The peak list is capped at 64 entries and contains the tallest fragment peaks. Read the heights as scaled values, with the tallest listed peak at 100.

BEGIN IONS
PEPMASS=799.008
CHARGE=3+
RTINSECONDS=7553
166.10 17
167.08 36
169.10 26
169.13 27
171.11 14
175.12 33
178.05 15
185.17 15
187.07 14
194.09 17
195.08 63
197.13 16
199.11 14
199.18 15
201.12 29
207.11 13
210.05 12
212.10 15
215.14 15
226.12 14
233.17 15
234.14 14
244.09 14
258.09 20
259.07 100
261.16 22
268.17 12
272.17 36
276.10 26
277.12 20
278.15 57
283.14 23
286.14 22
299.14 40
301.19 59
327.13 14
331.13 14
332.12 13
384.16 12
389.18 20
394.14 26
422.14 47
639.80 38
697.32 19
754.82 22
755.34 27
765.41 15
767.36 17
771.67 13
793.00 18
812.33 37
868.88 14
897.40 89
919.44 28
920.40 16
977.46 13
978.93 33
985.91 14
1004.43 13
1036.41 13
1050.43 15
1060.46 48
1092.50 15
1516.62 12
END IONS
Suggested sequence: QM[Oxidation]YYGIDDDGRYFFSNEMK
Confidence in the match: 0.99
Chemical formula: C106H147N25O35S2; Calculated monoisotopic mass: 2393.9933 Da; Bonds covered: 10 of 18; Species: Caenorhabditis elegans; Neutral mass: 2394.002 Da
Fragment ions:
- 278.15: y2
- 755.34: y6
- 639.80: y10++
- 697.32: y11++
- 754.82: y12++
- 812.33: y13++
- 868.88: y14++
- 897.40: y15++
- 978.93: y16++
- 1060.46: y17++
- 276.10: b2
- 389.18: y3-H2O
- 212.10: b2-CH4SO
- 258.09: b2-H2O
- 259.07: b2-NH3
- 422.14: b3-NH3
- 985.91: b16-H2O++
- 1050.43: b17-H2O++
- 793.00: precursor-H2O+++
- 171.11: int GI
- 244.09: int NE
- 286.14: int GID
- 299.14: int YY-CO
- 327.13: int YY
- 331.13: int SNE
- 384.16: int YYG

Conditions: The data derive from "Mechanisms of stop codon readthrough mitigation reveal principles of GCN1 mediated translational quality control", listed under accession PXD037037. The study covers Caenorhabditis elegans and Homo sapiens. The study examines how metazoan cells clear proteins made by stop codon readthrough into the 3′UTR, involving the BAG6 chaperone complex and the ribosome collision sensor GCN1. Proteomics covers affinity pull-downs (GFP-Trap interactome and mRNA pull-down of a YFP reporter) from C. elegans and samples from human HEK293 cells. Digestion was done with trypsin. Data were collected with HCD fragmentation on Q Exactive HF.